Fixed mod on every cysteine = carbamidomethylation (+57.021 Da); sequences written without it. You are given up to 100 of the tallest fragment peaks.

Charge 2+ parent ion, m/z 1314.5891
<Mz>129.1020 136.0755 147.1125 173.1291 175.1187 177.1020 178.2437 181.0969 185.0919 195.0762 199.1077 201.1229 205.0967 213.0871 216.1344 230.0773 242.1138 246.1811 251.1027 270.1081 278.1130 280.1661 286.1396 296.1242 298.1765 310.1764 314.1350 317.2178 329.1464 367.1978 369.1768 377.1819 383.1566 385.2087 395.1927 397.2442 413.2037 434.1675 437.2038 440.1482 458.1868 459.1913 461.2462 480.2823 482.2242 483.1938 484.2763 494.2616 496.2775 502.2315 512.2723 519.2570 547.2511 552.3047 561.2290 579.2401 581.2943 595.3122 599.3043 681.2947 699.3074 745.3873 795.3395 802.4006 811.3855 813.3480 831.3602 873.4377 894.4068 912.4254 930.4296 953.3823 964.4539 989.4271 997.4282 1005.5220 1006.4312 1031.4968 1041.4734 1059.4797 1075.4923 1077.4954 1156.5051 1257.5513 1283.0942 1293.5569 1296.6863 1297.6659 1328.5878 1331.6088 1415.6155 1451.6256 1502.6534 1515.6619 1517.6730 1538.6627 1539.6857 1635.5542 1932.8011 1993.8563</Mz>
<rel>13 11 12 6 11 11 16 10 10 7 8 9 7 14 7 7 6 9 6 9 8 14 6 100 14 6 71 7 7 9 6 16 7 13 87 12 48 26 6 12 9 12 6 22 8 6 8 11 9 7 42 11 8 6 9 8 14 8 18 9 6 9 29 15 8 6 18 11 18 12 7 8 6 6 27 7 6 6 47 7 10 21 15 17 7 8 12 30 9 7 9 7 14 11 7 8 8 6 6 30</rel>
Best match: GFNDISKW(ox)M(ox)WGAQYTSEDYAVK
Confidence: 0.65
Fragment matches: y1-H2O at 129.1020, Y immonium at 136.0755, y1 at 147.1125, a2 at 177.1020, b2 at 205.0967, y2 at 246.1811, y3 at 317.2178, b4 at 434.1675, y4 at 480.2823, a5 at 519.2570, b5 at 547.2511, y5 at 595.3122, y7 at 811.3855, y8 at 912.4254, b8 at 964.4539, y16-NH3²⁺ at 989.4271, y17²⁺ at 1041.4734, y9 at 1075.4923, y11-NH3 at 1257.5513, y12 at 1331.6088, y13 at 1517.6730

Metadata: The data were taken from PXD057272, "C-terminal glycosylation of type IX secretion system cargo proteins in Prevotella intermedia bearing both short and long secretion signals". Sampled organism(s): Prevotella intermedia ATCC 25611 = DSM 20706. Experimental condition: strain: ATCC 25611; medium: brain-heart infusion and tryptic soy broth with hemin, vitamin K and cysteine; time: 24 h growth. Digestion was done with trypsin. The experiment used Orbitrap Fusion Lumos as its mass spectrometer.